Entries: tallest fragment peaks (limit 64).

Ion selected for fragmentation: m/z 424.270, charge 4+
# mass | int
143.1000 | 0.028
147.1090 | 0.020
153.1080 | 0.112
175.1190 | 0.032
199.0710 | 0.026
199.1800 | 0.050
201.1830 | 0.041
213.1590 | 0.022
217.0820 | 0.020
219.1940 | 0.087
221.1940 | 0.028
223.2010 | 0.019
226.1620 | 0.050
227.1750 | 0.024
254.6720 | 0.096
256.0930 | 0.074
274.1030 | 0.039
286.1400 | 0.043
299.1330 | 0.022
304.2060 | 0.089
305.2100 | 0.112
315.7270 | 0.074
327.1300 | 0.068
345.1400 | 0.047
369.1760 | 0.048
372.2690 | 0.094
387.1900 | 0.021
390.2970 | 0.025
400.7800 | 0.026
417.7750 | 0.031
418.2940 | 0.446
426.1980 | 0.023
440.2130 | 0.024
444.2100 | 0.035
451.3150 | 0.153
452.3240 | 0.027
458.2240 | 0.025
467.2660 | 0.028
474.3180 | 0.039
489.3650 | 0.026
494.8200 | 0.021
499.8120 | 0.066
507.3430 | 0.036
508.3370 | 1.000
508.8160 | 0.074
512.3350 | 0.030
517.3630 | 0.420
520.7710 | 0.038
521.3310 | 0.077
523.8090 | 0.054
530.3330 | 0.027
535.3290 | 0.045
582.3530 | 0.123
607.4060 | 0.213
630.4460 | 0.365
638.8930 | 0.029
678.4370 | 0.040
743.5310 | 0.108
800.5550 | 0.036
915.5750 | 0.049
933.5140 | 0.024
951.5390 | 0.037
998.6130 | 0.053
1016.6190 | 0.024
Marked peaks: y1+ 451.3150; y1++ 226.1620; y2+ 508.3370; y2++ 254.6720; y3+ 607.4060; y3++ 304.2060; y4+ 678.4370; y7+ 951.5390; y10++ 638.8930; b1+ 418.2940; b2+ 517.3630; b3+ 630.4460; b4+ 743.5310; b5+ 800.5550; b6+ 915.5750; b7+ 1016.6190; y7-H2O+ 933.5140; y7-H2O++ 467.2660; y8-H2O++ 523.8090; b7-H2O+ 998.6130; a1+ 390.2970; a2+ 489.3650; internal DT-H2O 199.0710; internal LL-CO 199.1800; internal VL 213.1590; internal DT 217.0820; internal LL 227.1750; internal GDT-H2O 256.0930; internal GDT 274.1030; internal LGD 286.1400; internal GDTA 345.1400; whole tag 305.2100
Match: [iTRAQ8plex]-LVLLGDTAVGK[iTRAQ8plex], confident, 99%
Mods: an iTRAQ 8-plex tag on the N-terminus and an iTRAQ 8-plex tag on K11
Calculated mass: 1693.0599 Da
Share of listed intensity explained: 72%
Backbone bonds with an ion: 10 of 10
Protein's organism: Phaeodactylum tricornutum
Measured neutral mass: 1693.051 Da
Order not fixed by the main ion series: none

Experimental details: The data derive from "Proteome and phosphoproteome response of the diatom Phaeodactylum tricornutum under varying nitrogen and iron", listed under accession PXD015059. Source organism: Phaeodactylum tricornutum. Experimental condition: material: cells. enzyme=trypsin. The experiment used LTQ Orbitrap Velos as its mass spectrometer.